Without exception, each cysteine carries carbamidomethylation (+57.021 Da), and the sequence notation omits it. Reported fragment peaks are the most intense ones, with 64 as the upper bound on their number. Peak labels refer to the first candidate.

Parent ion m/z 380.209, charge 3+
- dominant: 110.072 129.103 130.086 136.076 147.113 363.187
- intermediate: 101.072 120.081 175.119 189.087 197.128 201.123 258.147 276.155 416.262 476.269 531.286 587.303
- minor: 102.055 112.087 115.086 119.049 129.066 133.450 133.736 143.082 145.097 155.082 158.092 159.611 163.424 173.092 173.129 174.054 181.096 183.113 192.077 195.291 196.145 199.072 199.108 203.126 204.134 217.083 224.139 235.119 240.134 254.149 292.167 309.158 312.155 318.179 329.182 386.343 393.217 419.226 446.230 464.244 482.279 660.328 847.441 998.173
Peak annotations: 147.113 y1+ +K, 276.155 y2+ +E, 363.187 y3+ +S, 476.269 y4+ +I, 847.441 y8+, 292.167 b2+ +YK, 393.217 b3+ +T, 464.244 b4+ +A, 129.103 y1-H2O+, 130.086 y1-NH3+, 258.147 y2-H2O+, 173.092 y3-H2O++, 587.303 y5-NH3+, 329.182 y6-H2O++, 115.086 internal AA-CO, 143.082 internal AA, 173.129 internal IS-CO, 183.113 internal IS-H2O, 189.087 internal SE-CO, 199.072 internal SE-H2O, 201.123 internal IS, 217.083 internal SE, 101.072 imm Q, 102.055 imm E, 136.076 imm Y
Rank 1: YKTAAQISEK
Confidence: 0.99
Other possibilities: none
Modified residues: none
Formula: C50H83N13O17
Intensity explained: 66%
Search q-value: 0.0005
Source protein: Curved DNA-binding protein (NCU00422, U9W548)
Precursor neutral mass: 1137.605 Da
Residues whose order the peaks leave open: Y1-K2, A5-Q6

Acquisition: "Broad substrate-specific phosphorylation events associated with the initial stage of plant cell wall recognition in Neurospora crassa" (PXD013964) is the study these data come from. organism=Neurospora crassa. Sample details: strain: FGSC 2489; genotype: wild type; medium: Vogel's salts, pre-grown on 2% sucrose; treatment: D-galacturonic acid + L-rhamnose; dose: 1 mM each; time: 2 minute. Cleaved with trypsin. Note that the instrument was Q Exactive.